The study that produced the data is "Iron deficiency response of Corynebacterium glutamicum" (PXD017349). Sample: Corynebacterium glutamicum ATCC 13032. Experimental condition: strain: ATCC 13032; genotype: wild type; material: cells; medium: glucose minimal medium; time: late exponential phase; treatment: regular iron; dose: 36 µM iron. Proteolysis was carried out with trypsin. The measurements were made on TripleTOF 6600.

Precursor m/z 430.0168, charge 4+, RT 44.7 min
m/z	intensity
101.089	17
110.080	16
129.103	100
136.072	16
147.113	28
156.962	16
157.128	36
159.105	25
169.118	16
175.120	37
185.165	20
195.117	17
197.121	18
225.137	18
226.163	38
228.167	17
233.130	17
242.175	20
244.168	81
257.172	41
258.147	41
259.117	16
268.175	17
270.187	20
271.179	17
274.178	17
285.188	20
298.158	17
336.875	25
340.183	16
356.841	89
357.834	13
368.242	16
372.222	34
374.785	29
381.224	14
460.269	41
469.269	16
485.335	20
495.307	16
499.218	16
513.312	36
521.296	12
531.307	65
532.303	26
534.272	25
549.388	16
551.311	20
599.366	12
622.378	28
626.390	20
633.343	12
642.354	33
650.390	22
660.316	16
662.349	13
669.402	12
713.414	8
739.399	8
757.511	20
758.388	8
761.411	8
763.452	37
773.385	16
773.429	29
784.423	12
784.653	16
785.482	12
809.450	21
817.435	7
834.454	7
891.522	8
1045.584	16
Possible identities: {"KRHEVLQLDLLKPK": "probable, 90%"}
Mods: none; Molecular formula: C78H137N23O20; Theoretical neutral mass: 1716.0410 Da; Intensity explained: 20%; Source protein: ABC-type transporter, ATPase component (Cgl1562, Q8NQ77)
What each peak is:
y1: 147.11
y2: 244.17
y4: 485.34
b4: 551.31
b6: 763.45
b7: 891.52
y1-H2O: 129.10
b2-NH3: 268.18
b4-NH3: 534.27
b5-NH3: 633.34